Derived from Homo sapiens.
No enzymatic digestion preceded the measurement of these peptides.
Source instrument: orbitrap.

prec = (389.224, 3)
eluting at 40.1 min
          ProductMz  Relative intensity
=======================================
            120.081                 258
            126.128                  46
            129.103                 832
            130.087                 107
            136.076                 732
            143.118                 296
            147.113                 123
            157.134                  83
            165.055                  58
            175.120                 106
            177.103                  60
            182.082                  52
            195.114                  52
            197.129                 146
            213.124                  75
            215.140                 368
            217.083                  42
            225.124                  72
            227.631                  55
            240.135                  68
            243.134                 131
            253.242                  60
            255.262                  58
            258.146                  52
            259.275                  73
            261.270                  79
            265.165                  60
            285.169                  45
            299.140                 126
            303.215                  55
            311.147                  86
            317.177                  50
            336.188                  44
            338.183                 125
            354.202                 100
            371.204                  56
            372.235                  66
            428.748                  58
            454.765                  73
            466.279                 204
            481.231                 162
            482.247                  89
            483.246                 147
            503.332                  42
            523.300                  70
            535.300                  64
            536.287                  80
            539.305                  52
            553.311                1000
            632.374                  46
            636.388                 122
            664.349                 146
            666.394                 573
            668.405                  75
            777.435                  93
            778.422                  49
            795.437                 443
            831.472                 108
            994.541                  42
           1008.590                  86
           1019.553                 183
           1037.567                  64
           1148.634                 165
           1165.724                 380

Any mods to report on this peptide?
Nope.

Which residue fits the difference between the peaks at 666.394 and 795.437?
Delta = 129.043; match: glutamate (E) (residue mass 129.043).

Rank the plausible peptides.
KELELSKRY
Probability correct: 0.99

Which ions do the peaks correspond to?
136.076 -> immonium Y, 182.082 -> y1, 215.140 -> int(EL-CO), 225.124 -> int(EL-H2O), 240.135 -> b2-H2O, 243.134 -> int(EL), 258.146 -> b2, 338.183 -> y2, 354.202 -> b3-NH3, 372.235 -> int(SKR), 454.765 -> y7++, 466.279 -> y3, 483.246 -> b4-NH3, 535.300 -> y4-H2O, 536.287 -> y4-NH3, 553.311 -> y4, 666.394 -> y5, 777.435 -> y6-H2O, 795.437 -> y6, 1019.553 -> y8-H2O, 1037.567 -> y8

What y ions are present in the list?
y1, y2, y3, y4, y5, y6, y7 and y8.

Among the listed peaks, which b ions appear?
b2.